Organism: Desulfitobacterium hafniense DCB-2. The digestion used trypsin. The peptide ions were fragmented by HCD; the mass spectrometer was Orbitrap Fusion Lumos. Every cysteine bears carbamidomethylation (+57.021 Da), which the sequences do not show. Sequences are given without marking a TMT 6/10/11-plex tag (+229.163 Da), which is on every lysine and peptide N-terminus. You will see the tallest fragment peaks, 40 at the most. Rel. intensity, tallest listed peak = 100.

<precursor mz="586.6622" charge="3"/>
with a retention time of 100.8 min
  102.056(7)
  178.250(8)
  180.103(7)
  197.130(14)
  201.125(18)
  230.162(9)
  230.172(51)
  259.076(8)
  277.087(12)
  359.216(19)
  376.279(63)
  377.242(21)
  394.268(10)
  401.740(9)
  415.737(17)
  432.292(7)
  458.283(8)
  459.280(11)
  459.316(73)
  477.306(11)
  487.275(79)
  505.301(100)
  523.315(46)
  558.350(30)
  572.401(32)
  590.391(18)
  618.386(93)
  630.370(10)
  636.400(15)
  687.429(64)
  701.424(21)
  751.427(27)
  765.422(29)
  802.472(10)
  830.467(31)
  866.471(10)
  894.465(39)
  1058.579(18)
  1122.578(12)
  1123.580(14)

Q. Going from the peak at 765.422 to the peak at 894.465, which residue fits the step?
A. Between the peaks lies a gap of 129.043, matching glutamate (E), for which the residue mass is 129.043.

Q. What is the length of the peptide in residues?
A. The peptide is 10 residues long.

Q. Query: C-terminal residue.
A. Lysine, written K.

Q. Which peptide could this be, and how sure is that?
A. FQLM[Oxidation]EIDIM[Oxidation]K - very high, 99%

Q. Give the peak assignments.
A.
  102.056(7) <Imm-E>
  178.250(8) <none>
  180.103(7) <none>
  197.130(14) <none>
  201.125(18) <none>
  230.162(9) <none>
  230.172(51) <whole tag>
  259.076(8) <internal-M[Oxidation]E-H2O>
  277.087(12) <internal-M[Oxidation]E>
  359.216(19) <none>
  376.279(63) <y1>
  377.242(21) <b1>
  394.268(10) <none>
  401.740(9) <none>
  415.737(17) <none>
  432.292(7) <none>
  458.283(8) <none>
  459.280(11) <none>
  459.316(73) <y2-CH4SO>
  477.306(11) <a2>
  487.275(79) <none>
  505.301(100) <b2>
  523.315(46) <y2>
  558.350(30) <none>
  572.401(32) <y3-CH4SO>
  590.391(18) <a3>
  618.386(93) <b3>
  630.370(10) <none>
  636.400(15) <y3>
  687.429(64) <y4-CH4SO>
  701.424(21) <b4-CH4SO>
  751.427(27) <y4>
  765.422(29) <b4>
  802.472(10) <none>
  830.467(31) <b5-CH4SO>
  866.471(10) <a5>
  894.465(39) <b5>
  1058.579(18) <b7-CH4SO>
  1122.578(12) <b7>
  1123.580(14) <b7 isotope>

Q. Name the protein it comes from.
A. Uncharacterized protein (Dhaf_2778, B8FX83), residues 241 to 250.

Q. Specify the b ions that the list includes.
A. b1, b2, b3, b4, b5 and b7.

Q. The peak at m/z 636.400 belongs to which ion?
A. The peak at m/z 636.400 comes from y3, that is, the last 3 residues (IMK), charge 1+.

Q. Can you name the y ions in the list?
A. y1, y2, y3 and y4.